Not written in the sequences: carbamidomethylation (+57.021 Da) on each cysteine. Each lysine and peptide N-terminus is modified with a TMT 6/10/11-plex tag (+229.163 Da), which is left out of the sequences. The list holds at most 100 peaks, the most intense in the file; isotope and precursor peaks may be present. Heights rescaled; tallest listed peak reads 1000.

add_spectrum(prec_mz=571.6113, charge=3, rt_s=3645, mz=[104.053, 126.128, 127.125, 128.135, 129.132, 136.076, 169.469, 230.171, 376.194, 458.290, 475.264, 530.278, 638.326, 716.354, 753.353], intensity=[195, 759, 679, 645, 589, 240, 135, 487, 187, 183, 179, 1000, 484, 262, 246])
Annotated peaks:
imm(M): 104.053
reporter: 126.128
reporter: 127.125
reporter: 128.135
reporter: 129.132
imm(Y): 136.076
whole tag: 230.171
y_3: 376.194
y_4: 475.264
b_3: 530.278
y_5: 638.326
b_4: 716.354
y_6: 753.353
Interpretation: QGDWMIDYVSNR (prob. 0.99)
Modifications: only the fixed ones
Monoisotopic mass: 1711.8191 Da
Cleavages seen: 6 of 11
Organism: Danio rerio
Residues the ladder does not order: Q1-D3, M5-I6, S10-R12

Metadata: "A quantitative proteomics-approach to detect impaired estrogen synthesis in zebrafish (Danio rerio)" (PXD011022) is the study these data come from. Biological source: Danio rerio. Recorded for this sample: material: liver; time: 21 days exposure. The digestion used trypsin. Source instrument: Q Exactive.